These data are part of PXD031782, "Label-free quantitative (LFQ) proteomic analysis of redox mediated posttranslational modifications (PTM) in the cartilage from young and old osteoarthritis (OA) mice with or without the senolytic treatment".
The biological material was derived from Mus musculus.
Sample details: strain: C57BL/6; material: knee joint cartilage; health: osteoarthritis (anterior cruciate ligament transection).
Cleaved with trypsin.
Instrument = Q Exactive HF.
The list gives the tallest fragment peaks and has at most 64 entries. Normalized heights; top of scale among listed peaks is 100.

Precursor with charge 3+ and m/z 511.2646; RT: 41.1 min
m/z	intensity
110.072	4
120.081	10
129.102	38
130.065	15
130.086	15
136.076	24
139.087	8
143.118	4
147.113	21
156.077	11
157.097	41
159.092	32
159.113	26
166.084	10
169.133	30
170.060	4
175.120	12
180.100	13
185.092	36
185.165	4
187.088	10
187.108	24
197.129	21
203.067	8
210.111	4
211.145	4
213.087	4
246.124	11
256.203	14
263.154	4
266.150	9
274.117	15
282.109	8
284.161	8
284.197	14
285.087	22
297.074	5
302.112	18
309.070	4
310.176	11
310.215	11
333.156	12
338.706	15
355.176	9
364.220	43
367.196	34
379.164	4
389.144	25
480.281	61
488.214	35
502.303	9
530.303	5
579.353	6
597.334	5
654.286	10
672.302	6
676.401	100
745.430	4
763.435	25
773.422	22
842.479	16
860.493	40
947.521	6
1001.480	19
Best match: VSWDPSPSPVLGYK (99%)
Calculated mass: 1530.7718 Da; Share of listed intensity explained: 72%; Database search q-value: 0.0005; Stretches of unproven order: V1-S2, W3-D4
Labelled peaks:
mz,ion
129.102,y1-H2O
130.086,y1-NH3
136.076,immonium Y
147.113,y1
157.097,int PS-CO
159.092,immonium W
159.113,a2
169.133,int PV-CO
185.092,int PS
187.108,b2
197.129,int PV
213.087,int DP
246.124,int SW-CO
266.150,int SPV-H2O
274.117,int SW
284.161,int SPV
302.112,int WD
310.176,y2
310.215,int PVL
338.706,y6^2
355.176,b3-H2O
367.196,y3
389.144,int SWD
480.281,y4
488.214,b4
579.353,y5
654.286,b6-H2O
672.302,b6
676.401,y6
745.430,y7-H2O
763.435,y7
842.479,y8-H2O
860.493,y8
947.521,y9